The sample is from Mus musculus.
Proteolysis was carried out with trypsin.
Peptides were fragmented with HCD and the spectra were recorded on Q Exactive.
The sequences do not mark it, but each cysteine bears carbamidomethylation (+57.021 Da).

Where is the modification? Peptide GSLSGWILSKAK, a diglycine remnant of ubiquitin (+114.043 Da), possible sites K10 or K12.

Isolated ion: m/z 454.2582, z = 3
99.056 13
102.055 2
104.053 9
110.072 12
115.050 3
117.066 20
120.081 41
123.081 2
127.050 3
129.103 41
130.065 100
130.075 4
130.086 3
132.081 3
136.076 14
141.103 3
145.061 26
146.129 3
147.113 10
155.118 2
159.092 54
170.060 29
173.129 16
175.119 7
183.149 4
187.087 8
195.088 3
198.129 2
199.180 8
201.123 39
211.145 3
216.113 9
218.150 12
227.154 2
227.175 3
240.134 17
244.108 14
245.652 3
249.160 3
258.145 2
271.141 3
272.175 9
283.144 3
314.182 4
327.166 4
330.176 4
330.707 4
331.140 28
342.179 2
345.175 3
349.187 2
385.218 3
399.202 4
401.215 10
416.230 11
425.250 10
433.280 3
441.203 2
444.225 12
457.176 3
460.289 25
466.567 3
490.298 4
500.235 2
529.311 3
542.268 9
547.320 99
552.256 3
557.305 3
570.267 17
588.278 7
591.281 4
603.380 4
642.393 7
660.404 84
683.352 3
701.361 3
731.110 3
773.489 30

Modified at K10: GSLSGWILSK[GG]AK. Placement on K10 fits y1 at 147.113 and y2 at 218.150; placement on K12 does not.

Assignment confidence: confident
Matched peaks:
- 117.07: a2
- 127.05: b2-H2O
- 129.10: y1-H2O
- 130.09: y1-NH3
- 145.06: b2
- 147.11: y1
- 159.09: immonium W
- 199.18: int IL-CO
- 201.12: y2-NH3
- 216.11: int GW-CO
- 218.15: y2
- 227.18: int IL
- 240.13: b3-H2O
- 244.11: int GW
- 258.15: b3
- 314.18: int K[GG]A
- 327.17: b4-H2O
- 330.18: int SK[GG]
- 330.71: y5++
- 331.14: int SGW
- 345.18: b4
- 401.22: int SK[GG]A
- 444.23: int LSGW
- 460.29: y3
- 529.31: y4-H2O
- 547.32: y4
- 570.27: b6-H2O
- 588.28: b6
- 642.39: y5-H2O
- 660.40: y5
- 683.35: b7-H2O
- 701.36: b7
- 773.49: y6